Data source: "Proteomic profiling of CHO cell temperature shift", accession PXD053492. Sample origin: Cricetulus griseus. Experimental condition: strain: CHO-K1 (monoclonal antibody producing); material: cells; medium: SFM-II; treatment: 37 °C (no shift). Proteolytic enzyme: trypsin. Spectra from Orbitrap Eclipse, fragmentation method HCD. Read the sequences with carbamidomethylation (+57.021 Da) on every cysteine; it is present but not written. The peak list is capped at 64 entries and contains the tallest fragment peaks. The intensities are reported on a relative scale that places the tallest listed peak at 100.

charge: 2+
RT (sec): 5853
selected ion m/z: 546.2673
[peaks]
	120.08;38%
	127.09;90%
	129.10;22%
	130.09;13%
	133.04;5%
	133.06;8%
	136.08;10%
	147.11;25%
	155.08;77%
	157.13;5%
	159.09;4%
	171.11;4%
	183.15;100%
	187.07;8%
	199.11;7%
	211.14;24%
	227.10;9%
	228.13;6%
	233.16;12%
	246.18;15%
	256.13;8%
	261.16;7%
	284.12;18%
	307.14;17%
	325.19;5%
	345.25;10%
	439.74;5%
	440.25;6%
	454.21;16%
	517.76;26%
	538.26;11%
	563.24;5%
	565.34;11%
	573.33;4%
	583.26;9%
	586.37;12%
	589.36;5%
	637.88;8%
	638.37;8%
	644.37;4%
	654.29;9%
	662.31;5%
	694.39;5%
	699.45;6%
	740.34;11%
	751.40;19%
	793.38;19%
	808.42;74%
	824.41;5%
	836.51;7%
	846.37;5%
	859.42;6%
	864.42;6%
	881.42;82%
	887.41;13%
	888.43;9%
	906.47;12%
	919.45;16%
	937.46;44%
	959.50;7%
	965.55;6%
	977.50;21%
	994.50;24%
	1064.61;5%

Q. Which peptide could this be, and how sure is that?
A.
- GPEGGEGYVVK, 99%

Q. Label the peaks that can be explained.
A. 127.09 [a2+] | 129.10 [y1-H2O+] | 130.09 [y1-NH3+] | 136.08 [imm(Y)] | 147.11 [y1+] | 155.08 [b2+] | 187.07 [internal EG] | 199.11 [internal PE-CO] | 227.10 [internal PE] | 246.18 [y2+] | 256.13 [a3+] | 284.12 [b3+] | 345.25 [y3+] | 517.76 [y10++] | 565.34 [y5+] | 694.39 [y6+] | 751.40 [y7+] | 808.42 [y8+] | 846.37 [b9+] | 919.45 [y9-H2O+] | 937.46 [y9+]

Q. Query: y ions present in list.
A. y1, y2, y3, y5, y6, y7, y8, y9 and y10.

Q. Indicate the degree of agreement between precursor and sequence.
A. The theoretical m/z is 546.2720, which gives an error of -8.6 ppm.

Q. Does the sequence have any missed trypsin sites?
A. None were missed.